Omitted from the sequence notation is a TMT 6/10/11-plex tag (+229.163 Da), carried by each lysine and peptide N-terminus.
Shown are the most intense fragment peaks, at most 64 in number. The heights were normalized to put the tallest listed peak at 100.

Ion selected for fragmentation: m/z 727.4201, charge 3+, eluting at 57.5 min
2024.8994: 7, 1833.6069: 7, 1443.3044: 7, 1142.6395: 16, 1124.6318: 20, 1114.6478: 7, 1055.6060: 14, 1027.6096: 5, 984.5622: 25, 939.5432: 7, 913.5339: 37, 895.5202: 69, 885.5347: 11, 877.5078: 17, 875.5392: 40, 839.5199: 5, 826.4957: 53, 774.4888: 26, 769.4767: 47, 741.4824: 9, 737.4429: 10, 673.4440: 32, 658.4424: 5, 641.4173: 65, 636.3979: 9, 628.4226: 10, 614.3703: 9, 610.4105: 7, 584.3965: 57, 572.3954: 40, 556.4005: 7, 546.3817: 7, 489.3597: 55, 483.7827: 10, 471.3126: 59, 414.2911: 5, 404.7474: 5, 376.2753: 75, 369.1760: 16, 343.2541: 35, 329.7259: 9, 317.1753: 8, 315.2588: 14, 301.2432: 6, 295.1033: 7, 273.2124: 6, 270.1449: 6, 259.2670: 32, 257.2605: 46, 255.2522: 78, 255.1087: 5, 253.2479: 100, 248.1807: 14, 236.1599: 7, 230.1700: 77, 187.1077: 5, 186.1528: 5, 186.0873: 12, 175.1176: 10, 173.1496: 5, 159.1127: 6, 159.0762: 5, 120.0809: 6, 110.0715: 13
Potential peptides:
- IQLGQGSAASVTTTM[+15.9949]LK 0.99
PTMs: oxidation on M15; Elemental formula: C88[13C]8H168N22[15N]2O30S; Precursor error: +4.4 ppm; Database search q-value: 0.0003; Source protein: Uncharacterized protein (KIW84_071829, A0A9D4ZU85); Protein positions: 46-62; Neutral mass: 2179.238 Da
Peaks accounted for: SA internal (159.0762), SV-CO internal (159.1127), GQ internal (186.0873), SV internal (187.1077), cleaved tag (230.1700), a1 (315.2588), b1 (343.2541), y1 (376.2753), b2 (471.3126), y2 (489.3597), a3 (556.4005), y3-CH4SO (572.3954), b3 (584.3965), y3 (636.3979), b4 (641.4173), y4-CH4SO (673.4440), y4 (737.4429), a5 (741.4824), b5 (769.4767), y5-CH4SO (774.4888), b6 (826.4957), y6-CH4SO (875.5392), a7 (885.5347), b7-H2O (895.5202), b7 (913.5339), y6 (939.5432), b8 (984.5622), a9 (1027.6096), b9 (1055.6060), a10 (1114.6478), b10-H2O (1124.6318), b10 (1142.6395)

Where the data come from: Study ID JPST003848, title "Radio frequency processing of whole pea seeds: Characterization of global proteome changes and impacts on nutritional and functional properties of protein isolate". The specimen is from Lathyrus oleraceus subsp. oleraceus. Proteolysis: trypsin. Data were collected on Q Exactive.